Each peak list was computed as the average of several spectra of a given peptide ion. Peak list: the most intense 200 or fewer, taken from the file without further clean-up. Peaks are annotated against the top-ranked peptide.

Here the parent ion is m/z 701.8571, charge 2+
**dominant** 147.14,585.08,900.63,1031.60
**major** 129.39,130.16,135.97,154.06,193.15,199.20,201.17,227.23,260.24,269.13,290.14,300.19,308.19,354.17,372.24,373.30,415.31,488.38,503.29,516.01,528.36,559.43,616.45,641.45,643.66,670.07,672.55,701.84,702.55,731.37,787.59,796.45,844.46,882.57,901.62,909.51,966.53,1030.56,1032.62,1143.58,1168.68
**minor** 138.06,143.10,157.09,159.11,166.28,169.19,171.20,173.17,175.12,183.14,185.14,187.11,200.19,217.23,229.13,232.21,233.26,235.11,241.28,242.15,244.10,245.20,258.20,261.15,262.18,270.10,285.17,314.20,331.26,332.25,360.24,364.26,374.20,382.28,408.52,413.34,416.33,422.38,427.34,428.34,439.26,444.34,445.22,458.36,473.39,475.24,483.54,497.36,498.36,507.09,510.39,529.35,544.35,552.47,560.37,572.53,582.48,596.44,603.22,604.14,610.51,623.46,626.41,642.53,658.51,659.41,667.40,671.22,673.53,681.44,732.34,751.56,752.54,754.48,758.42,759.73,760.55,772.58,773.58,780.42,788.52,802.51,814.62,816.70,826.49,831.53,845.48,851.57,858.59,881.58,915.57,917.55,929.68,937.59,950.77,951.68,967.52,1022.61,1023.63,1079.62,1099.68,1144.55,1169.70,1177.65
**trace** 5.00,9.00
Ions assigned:
m/z 147.14: y1 +K
m/z 260.24: y2 +I
m/z 488.38: y4 +DL
m/z 559.43: y5 +A
m/z 672.55: y6 +I
m/z 787.59: y7 +D
m/z 900.63: y8 +L
m/z 1031.60: y9 +M
m/z 1168.68: y10 +H
m/z 585.08: y10++
m/z 658.51: y11++ +M[Oxidation]
m/z 235.11: b2 +SM[Oxidation]
m/z 372.24: b3 +H
m/z 503.29: b4 +M
m/z 616.45: b5 +L
m/z 731.37: b6 +D
m/z 844.46: b7 +I
m/z 915.57: b8 +A
m/z 1030.56: b9 +D
m/z 1143.58: b10 +L
m/z 882.57: y8-H2O
m/z 217.23: b2-H2O
m/z 354.17: b3-H2O
m/z 826.49: b7-H2O
m/z 475.24: a4
m/z 560.37: y5 13C
m/z 673.53: y6 13C
m/z 732.34: b6 13C
m/z 788.52: y7 13C
m/z 845.48: b7 13C
m/z 901.62: y8 13C
m/z 1032.62: y9 13C
m/z 1144.55: b10 13C
m/z 1169.70: y10 13C
Best hit: SM[Oxidation]HMLDIADLIK
Certainty: 99%
Mods: oxidation on M2 | Residues whose order the peaks leave open: none

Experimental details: Organism(s): Zea mays. Peptides were fragmented with HCD. Low-resolution MS/MS; allow 0.5 m/z on fragment masses.